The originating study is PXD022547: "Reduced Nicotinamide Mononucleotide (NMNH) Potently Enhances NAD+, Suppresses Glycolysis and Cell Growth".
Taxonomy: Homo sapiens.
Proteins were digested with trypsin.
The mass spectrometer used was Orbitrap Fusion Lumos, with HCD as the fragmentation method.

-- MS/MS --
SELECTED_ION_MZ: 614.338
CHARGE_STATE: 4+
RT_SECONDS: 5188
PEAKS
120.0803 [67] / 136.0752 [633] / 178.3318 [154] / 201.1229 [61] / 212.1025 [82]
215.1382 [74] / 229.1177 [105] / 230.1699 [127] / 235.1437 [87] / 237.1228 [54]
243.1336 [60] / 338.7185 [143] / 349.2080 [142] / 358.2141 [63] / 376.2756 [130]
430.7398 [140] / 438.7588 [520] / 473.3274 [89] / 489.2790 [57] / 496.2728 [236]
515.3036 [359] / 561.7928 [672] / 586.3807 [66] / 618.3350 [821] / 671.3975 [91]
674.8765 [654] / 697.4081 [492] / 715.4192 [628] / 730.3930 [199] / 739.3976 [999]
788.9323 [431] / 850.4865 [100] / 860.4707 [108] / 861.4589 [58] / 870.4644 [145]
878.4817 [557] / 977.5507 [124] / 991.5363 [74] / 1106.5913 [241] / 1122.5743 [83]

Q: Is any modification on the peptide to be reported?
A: Yes, the peptide is modified: a TMT 6/10/11-plex tag on the N-terminus and a TMT 6/10/11-plex tag on K16.

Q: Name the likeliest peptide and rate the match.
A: [TMT6plex]-VGEVTYVELLMDAEGK[TMT6plex]SR
Confidence: almost certain

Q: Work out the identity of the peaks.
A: 136.0752 imm(Y); 201.1229 VT internal; 215.1382 EL-CO internal; 229.1177 EV internal; 230.1699 whole tag; 243.1336 EL internal; 338.7185 y4 2+; 358.2141 LLM internal; 438.7588 y6 2+; 496.2728 y7 2+; 515.3036 b3; 561.7928 y8 2+; 618.3350 y9 2+; 674.8765 y10 2+; 697.4081 b5-H2O; 715.4192 b5; 730.3930 y11-H2O 2+; 739.3976 y11 2+; 788.9323 y12 2+; 850.4865 a6; 860.4707 b6-H2O; 861.4589 y13-H2O 2+; 870.4644 y13 2+; 878.4817 b6; 977.5507 b7; 991.5363 y7; 1106.5913 b8; 1122.5743 y8

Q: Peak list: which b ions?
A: b3, b5, b6, b7 and b8.

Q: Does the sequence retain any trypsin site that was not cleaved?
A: The sequence shows 1: after K16.